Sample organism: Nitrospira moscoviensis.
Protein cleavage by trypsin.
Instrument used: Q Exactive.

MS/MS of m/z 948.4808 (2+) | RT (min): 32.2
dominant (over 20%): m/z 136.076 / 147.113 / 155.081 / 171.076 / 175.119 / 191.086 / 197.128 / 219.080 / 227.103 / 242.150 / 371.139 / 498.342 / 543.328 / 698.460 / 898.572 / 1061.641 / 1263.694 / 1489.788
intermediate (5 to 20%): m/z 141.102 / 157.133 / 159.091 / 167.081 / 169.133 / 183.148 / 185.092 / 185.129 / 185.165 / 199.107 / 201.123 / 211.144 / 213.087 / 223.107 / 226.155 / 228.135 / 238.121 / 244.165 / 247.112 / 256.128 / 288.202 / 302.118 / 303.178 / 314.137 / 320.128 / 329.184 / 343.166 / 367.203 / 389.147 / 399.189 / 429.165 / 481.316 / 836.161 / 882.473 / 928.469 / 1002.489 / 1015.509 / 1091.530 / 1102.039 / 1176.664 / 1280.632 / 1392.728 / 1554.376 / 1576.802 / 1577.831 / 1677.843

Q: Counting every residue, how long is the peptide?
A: 17 amino acid residues.

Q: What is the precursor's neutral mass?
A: Computed: 1894.947 Da. Method: (m/z − 1.00728) × 2.

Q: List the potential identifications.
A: M[+15.9949]ATSPESDYTVSIPLLR
Assignment confidence: almost certain

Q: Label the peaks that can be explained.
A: 175.12 -> y1, 288.20 -> y2, 498.34 -> y4, 698.46 -> y6, 898.57 -> y8, 1061.64 -> y9, 1176.66 -> y10, 1263.69 -> y11, 1392.73 -> y12, 1489.79 -> y13, 1576.80 -> y14, 1677.84 -> y15, 219.08 -> b2, 320.13 -> b3, 481.32 -> y4-NH3, 155.08 -> b2-CH4SO, 256.13 -> b3-CH4SO, 302.12 -> b3-H2O, 389.15 -> b4-H2O, 191.09 -> a2, 167.08 -> internal-SP-H2O, 183.15 -> internal-IP-CO, 185.09 -> internal-SP, 199.11 -> internal-PE-CO, 201.12 -> internal-TV, 211.14 -> internal-IP, 227.10 -> internal-PE, 314.14 -> internal-SPE, 429.17 -> internal-PESD, 136.08 -> imm Y

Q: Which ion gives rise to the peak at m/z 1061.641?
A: m/z 1061.641, ion y9, the last 9 residues (YTVSIPLLR), charge 1+.

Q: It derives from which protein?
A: Phosphodiesterase/alkaline phosphatase D (NITMOv2_0926, A0A0K2G8U6), residues 99 to 115.

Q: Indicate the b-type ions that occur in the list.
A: b2 and b3.

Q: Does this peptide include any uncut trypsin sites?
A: Count: 0.